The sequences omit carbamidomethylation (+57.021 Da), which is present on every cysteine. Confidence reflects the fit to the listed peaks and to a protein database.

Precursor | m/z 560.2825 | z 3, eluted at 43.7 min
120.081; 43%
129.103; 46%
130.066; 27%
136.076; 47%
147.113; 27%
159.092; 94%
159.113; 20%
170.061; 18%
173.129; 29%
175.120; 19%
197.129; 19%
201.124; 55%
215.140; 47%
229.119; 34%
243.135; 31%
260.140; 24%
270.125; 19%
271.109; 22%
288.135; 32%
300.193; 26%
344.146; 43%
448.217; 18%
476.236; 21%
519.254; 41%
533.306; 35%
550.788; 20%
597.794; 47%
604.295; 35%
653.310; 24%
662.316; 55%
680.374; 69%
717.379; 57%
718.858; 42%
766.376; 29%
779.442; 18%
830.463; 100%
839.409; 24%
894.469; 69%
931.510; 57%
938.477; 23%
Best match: ELIESSMKEIAEGSR [90%]
PTMs: none
Backbone bonds with an ion: 6 of 14
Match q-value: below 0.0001
Observed mass: 1677.826 Da
Fragment annotation:
175.120  y1
215.140  a2
243.135  b2
448.217  y4
519.254  y5
597.794  y11++
653.310  y12-H2O++
662.316  y12++
718.858  y13++

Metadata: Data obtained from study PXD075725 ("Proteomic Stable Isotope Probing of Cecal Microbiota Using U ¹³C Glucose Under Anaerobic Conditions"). Experimental condition: organism: mouse cecal microbiota; treatment: 100% U-13C glucose labelling; medium: deoxygenated M9 medium with 0.3 g/L sodium thioglycolate; setting: anaerobic incubation. Proteins were proteolysed with trypsin. The instrument was Orbitrap Fusion Lumos, and the fragmentation method was HCD.